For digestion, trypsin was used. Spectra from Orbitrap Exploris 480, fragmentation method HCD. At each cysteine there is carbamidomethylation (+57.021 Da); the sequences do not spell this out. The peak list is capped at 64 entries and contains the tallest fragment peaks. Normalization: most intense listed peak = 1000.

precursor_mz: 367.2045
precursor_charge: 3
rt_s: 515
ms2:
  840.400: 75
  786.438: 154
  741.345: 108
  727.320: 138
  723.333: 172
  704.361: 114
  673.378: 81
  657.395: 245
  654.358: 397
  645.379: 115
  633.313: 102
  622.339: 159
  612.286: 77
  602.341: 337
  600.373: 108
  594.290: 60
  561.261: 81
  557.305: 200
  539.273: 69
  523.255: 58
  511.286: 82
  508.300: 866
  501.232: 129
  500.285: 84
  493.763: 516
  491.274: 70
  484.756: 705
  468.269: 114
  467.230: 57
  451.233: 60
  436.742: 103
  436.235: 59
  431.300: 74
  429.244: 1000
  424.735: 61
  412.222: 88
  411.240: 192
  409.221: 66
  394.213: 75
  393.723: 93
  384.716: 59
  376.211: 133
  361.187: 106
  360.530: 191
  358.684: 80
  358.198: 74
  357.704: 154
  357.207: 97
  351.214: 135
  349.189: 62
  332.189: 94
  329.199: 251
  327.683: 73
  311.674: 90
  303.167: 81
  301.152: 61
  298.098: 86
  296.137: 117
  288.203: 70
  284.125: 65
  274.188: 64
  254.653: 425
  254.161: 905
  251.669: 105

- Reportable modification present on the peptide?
  No modifications to list.

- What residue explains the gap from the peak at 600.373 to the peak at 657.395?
  Observed difference: 57.022. Matching residue: glycine (G). Residue mass: 57.021.

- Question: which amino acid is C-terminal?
  Lysine (K)

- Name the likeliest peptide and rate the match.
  {"IEAEGPKEVK": 0.99}

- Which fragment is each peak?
  600.373 -> y5, 657.395 -> y6, 329.199 -> y6^2+, 786.438 -> y7, 393.723 -> y7^2+, 429.244 -> y8^2+, 493.763 -> y9^2+, 358.198 -> y3-NH3, 384.716 -> y7-H2O^2+, 484.756 -> y9-H2O^2+, 284.125 -> EGP internal, 412.222 -> EGPK internal
Likely interfering peptide: RPPPPGAPGAGK [z=3] - 254.161 -> b2, 351.214 -> b3, 500.285 -> y6, 557.305 -> y7, 602.341 -> b6, 654.358 -> y8, 673.378 -> b7